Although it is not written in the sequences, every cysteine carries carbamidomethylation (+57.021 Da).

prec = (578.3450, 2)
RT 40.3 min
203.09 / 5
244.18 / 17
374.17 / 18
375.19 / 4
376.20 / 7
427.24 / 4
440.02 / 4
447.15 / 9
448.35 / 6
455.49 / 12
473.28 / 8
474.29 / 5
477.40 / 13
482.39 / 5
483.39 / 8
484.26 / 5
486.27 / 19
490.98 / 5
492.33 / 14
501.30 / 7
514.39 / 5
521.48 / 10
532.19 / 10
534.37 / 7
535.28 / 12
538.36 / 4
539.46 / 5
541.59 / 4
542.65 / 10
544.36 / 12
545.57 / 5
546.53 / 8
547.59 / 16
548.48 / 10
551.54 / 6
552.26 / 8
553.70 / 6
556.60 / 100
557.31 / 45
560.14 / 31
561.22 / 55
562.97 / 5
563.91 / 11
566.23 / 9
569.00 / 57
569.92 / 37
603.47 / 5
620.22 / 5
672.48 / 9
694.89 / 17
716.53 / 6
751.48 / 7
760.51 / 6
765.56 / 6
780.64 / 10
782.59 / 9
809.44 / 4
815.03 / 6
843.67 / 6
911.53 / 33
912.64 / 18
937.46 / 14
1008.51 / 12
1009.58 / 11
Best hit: ALQK(+43.01)QAVNLK - toss-up; else (+43.01)-ALQKQAVNLK - long shot
The fragments leave the site open.
Protein: Uncharacterized protein YmcA (ymcA, O31779)
Residues: 51-60
Peak annotations (first sequence): y3 374.17, y3+i 375.19, y4 473.28, y8²⁺ 486.27, y5 544.36, parent-H2O²⁺ 569.00, y6 672.48, b7-NH3 765.56, b7 782.59, y7 843.67

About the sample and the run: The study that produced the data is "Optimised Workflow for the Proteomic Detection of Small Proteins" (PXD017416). The specimen is from Bacillus subtilis subsp. subtilis str. 168. Sample conditions: strain: 168 trp+; material: cells; extract: Lys-C digest; method: LTQ Orbitrap Elite, CID. The method of fragmentation was CID. Fragment m/z values are accurate only to about 0.5.